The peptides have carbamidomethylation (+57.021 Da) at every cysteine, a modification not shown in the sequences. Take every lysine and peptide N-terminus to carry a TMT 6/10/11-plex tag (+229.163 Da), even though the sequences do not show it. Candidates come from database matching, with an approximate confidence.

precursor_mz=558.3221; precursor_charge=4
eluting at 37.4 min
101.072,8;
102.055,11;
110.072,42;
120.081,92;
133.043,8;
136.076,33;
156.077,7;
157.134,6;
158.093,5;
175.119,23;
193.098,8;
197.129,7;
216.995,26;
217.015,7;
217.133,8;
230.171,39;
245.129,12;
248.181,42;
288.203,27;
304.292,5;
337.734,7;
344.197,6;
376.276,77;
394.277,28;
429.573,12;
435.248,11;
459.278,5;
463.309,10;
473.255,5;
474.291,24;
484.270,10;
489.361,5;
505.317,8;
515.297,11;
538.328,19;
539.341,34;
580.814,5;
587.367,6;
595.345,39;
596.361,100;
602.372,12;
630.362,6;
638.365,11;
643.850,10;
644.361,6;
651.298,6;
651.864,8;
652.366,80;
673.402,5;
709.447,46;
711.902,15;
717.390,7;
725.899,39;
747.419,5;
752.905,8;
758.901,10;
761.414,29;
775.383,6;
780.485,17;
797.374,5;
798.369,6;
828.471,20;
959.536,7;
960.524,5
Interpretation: SKLCQNNFALGYK - 0.99
Modified residues: only the fixed ones | Molecular formula: C92[13C]12H167N22[15N]3O26S | Share of listed intensity explained: 62% | Backbone bonds with an ion: 11 of 12 | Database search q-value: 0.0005 | Measured neutral mass: 2229.259 Da | Stretches of unproven order: S1-K2
Annotation: y1 +K = 376.276, y2 +Y = 539.341, y3 +G = 596.361, y4 +L = 709.447, y5 +A = 780.485, b2 2+ +SK = 337.734, b3 2+ +L = 394.277, b4 2+ +C = 474.291, b5 2+ +Q = 538.328, b6 2+ +N = 595.345, b7 2+ +N = 652.366, b8 2+ +F = 725.899, b9 2+ +A = 761.414, b7-NH3 2+ = 643.850, b8-NH3 2+ = 717.390, b9-NH3 2+ = 752.905, Imm-Q = 101.072, Imm-F = 120.081, Imm-C(cam) = 133.043, Imm-Y = 136.076, intact tag = 230.171

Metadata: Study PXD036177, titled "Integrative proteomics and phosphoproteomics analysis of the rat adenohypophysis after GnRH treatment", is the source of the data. In terms of species, the sample is from Rattus norvegicus. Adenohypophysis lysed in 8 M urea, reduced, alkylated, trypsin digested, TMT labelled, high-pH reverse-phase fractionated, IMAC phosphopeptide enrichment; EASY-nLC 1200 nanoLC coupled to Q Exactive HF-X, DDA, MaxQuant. Sample details: material: adenohypophysis; multiplexed conditions: negative control and GnRH (gonadorelin) treated. Enzyme used for proteolysis: trypsin. Ion dissociation was performed by HCD.